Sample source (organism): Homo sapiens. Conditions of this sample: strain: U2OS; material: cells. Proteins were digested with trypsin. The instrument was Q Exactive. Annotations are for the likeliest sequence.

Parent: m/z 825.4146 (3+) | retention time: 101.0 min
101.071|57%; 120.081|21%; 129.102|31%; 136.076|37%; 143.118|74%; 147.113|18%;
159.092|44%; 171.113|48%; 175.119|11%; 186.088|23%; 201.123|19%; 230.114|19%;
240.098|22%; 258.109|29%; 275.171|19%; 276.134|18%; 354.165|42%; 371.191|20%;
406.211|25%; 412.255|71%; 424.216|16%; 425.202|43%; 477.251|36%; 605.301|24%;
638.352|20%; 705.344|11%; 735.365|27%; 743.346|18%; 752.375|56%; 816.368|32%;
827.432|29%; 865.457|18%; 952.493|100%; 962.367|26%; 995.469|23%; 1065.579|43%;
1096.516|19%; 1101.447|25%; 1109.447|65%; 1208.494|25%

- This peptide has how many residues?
  Number of residues: 22.

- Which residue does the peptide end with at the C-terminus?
  Residue: lysine (K).

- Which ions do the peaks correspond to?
  y1+ +K 147.11; y2+ +Q 275.17; y3+ +M 406.21; y4+ +A 477.25; y5+ +Q 605.30; y6+ +F 752.38; y7+ +L 865.46; y8+ +S 952.49; y9+ +I 1065.58; b2+ +AV 171.11; b7+ 735.37; b9+ +PY 995.47; b10+ +T 1096.52; b13++ +GQQ 705.34; y1-H2O+ 129.10; a2+ 143.12; internal GQ 186.09; internal VT 201.12; internal FQ 276.13; imm(Q) 101.07; imm(F) 120.08; imm(Y) 136.08

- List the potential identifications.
  AVTGYKDPYTGQQISLFQAMQK
Probability: 0.99

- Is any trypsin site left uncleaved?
  Yes, 1: after K6.

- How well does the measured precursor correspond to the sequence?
  With a calculated m/z of 825.4177, the error comes to -3.7 ppm.